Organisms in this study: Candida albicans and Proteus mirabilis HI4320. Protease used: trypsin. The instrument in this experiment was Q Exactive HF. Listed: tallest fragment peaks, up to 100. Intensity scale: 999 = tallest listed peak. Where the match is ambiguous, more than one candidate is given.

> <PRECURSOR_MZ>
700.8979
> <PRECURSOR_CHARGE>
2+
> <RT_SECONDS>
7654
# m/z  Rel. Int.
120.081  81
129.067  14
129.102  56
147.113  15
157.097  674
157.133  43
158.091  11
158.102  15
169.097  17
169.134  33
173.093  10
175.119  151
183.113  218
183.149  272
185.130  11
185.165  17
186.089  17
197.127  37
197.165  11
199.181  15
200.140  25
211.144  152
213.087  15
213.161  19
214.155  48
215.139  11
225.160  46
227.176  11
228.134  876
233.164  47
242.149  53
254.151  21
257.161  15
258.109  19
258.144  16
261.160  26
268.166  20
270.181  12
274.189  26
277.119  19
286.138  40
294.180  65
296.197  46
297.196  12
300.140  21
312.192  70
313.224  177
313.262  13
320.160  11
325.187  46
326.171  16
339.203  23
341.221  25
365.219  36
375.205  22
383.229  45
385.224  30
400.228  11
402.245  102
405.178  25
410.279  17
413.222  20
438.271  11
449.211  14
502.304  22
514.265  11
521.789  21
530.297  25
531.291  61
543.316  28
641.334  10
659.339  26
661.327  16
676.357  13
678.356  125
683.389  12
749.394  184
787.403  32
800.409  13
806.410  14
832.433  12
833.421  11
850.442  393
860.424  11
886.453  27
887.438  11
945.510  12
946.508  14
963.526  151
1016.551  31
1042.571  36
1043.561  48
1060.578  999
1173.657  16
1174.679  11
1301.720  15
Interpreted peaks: 120.081 (F immonium); 129.067 (internal GA); 129.102 (a2); 157.097 (b2); 157.133 (internal AL-CO); 158.091 (y1-NH3); 158.102 (b2 13C); 173.093 (internal TA); 175.119 (y1); 183.149 (internal LP-CO); 185.130 (internal AL); 197.127 (internal LT-H2O); 200.140 (a3); 211.144 (internal LP); 215.139 (internal LT); 228.134 (b3); 242.149 (internal GAL); 257.161 (y2-NH3); 258.109 (internal EQ); 274.189 (y2); 277.119 (internal FE); 294.180 (internal PLT-H2O); 312.192 (internal PLT); 313.224 (a4); 320.160 (internal TAF); 339.203 (internal GALP); 341.221 (b4); 383.229 (internal PLTA); 385.224 (y3-NH3); 402.245 (y3); 405.178 (internal FEQ); 410.279 (a5); 438.271 (b5); 514.265 (y4-NH3); 521.789 (y9-H2O²⁺); 530.297 (internal PLTAF); 531.291 (y4); 659.339 (internal PLTAFE); 661.327 (y5-NH3); 678.356 (y5); 749.394 (y6); 832.433 (y7-H2O); 833.421 (y7-NH3); 850.442 (y7); 945.510 (y8-H2O); 946.508 (y8-H2O 13C); 963.526 (y8); 1042.571 (y9-H2O); 1043.561 (y9-NH3); 1060.578 (y9); 1173.657 (y10); 1301.720 (y12)
Best hit: VGALPLTAFEQVR (high, 99%)
Elemental formula: C64H105N17O18 | Theoretical neutral mass: 1399.7823 Da | Precursor error: -0.8 ppm | Matched intensity: 82% | Cleavages seen: 12 of 12 | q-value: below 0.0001 | Source protein: DNA ligase (ligA, B4EZR2)